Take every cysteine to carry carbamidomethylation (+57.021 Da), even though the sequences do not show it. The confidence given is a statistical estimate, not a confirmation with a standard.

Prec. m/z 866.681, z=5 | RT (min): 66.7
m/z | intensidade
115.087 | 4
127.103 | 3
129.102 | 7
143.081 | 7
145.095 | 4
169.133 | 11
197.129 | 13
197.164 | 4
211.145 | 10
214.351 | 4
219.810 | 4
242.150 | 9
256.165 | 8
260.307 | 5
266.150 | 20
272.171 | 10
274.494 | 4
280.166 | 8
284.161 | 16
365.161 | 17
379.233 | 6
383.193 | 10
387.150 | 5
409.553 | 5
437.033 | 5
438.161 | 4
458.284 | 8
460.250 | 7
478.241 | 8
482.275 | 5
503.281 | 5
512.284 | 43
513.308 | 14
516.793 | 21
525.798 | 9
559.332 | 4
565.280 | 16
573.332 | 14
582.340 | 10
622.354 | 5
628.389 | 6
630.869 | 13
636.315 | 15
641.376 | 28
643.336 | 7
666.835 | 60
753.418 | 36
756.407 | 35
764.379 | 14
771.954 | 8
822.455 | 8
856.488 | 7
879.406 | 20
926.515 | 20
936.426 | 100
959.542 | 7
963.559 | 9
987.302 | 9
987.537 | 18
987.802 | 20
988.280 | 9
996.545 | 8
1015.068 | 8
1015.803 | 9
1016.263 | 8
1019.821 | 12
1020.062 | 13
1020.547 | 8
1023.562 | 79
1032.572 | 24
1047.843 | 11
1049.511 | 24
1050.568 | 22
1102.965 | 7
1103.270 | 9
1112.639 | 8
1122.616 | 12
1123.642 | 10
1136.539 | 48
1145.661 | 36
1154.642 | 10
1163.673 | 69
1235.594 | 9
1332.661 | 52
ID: AALQEELQLCKGLVQALQTKVTQQGLKMVVPGLDGAQIPR (90%)
Molecular formula: C189H326N54O57S2
Monoisotopic mass: 4328.3712 Da
Intensity explained: 24%
Bond coverage: 10 of 39
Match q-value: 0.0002
From protein: Fatty acid synthase (FASN, P49327)
Location: 1132-1171
Protein's organism: Homo sapiens
Observed mass: 4328.369 Da
Residues whose order the peaks leave open: Q4-L9, C10-V29, G32-L33, G35-A36, Q37-I38, P39-R40
Fragment ions:
| m/z | ion |
|---|---|
| 272.171 | y2 |
| 513.308 | y4 |
| 641.376 | y6 |
| 756.407 | y7 |
| 926.515 | y9 |
| 1023.562 | y10 |
| 512.284 | y10(2+) |
| 1122.616 | y11 |
| 143.081 | b2 |
| 256.165 | b3 |
| 996.545 | b9 |
| 1102.965 | b30(3+) |
| 284.161 | y5-NH3(2+) |
| 503.281 | y10-H2O(2+) |
| 115.087 | a2 |
| 383.193 | int(PGLD) |
| 387.150 | int(QEE) |
| 458.284 | int(KMVV) |

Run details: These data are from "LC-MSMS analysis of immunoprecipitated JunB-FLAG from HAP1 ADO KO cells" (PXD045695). Sample source (organism): Homo sapiens. The study asks whether N-terminal cysteine proteins are acetylated by NatA or oxidised by the oxygen-sensing enzyme ADO. Here, FLAG-tagged JunB was immunoprecipitated from ADO knockout HAP1 cells treated with control siRNA or siRNA against NAA10 or NAA20, with two biological replicates each. The JunB N-terminal acetylation status was then determined by LC-MS/MS. Sample conditions: strain: HAP1; material: cells; genotype: ADO knockout, transfected with JUNB-FLAG plasmid; health: chronic myelogenous leukemia derived cell line; treatment: non-targeting control siRNA; dose: 25 nM siRNA; medium: IMDM; extract: JUNB-FLAG immunoprecipitation (Flag-Trap), Arg-C digest. Which instrument and fragmentation? Orbitrap Eclipse and HCD.